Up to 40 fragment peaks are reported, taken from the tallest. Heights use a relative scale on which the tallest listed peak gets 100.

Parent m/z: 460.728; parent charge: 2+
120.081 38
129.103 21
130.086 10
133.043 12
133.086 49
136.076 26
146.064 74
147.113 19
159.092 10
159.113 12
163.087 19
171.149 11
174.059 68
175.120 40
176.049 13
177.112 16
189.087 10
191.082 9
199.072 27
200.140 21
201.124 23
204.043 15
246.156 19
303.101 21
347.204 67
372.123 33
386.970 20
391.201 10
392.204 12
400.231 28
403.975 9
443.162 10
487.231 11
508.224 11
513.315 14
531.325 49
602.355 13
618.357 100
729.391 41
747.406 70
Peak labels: y1 at 175.120, y2 at 246.156, y3 at 347.204, y5 at 531.325, y6 at 618.357, y7 at 747.406, b1 at 174.059, b2 at 303.101, y5-H2O at 513.315, y7-H2O at 729.391, b3-H2O at 372.123, b4-H2O at 443.162, a1 at 146.064
Best hit: (ac)-MESALTAR (99%)
Explained intensity: 56%
Backbone bonds with an ion: 6 of 7
Taxon: Homo sapiens
Precursor neutral mass: 919.441 Da

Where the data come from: Sample organism: Homo sapiens. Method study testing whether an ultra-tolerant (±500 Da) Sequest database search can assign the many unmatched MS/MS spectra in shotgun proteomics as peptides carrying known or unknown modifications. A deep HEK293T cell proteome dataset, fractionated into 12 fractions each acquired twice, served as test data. Experimental condition: strain: HEK293T; material: cells; method: Q Exactive, data-dependent MS/MS. Fragmentation: HCD.